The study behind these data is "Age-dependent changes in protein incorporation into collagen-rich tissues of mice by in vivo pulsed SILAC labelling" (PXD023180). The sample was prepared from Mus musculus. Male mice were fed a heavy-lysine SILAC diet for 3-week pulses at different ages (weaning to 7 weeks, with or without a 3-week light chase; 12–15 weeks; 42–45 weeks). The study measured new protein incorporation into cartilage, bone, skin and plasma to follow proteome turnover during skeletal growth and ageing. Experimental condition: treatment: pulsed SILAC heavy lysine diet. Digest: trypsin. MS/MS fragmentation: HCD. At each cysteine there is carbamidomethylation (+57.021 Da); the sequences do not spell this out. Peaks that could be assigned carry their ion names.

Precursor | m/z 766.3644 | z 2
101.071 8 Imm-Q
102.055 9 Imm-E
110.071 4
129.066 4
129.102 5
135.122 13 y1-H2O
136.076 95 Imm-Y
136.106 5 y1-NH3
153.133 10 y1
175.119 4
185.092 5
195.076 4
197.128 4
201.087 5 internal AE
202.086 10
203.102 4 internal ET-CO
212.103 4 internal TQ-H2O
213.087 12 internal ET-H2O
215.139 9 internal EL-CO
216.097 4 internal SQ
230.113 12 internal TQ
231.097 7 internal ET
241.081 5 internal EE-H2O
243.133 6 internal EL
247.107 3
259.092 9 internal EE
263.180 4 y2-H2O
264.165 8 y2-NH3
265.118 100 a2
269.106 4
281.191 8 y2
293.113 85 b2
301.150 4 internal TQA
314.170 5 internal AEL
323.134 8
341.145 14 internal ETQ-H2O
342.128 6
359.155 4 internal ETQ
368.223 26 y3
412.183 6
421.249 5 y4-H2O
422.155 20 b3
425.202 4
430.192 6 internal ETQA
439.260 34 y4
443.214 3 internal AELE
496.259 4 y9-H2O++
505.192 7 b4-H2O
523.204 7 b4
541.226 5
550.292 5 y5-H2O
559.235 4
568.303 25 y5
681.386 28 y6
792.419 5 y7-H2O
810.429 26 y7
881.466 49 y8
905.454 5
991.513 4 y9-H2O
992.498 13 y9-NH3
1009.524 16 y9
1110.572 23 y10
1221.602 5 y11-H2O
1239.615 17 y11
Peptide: YEETQAELEASQK(+6)
Certainty: near certain, 99%
Chemical formula: C58[13C]6H100N16O27
Calculated monoisotopic mass: 1530.7145 Da
Share of listed intensity explained: 90%
Backbone bonds with an ion: 11 of 12
Neutral mass: 1530.714 Da
Residues whose order the peaks leave open: Y1-E2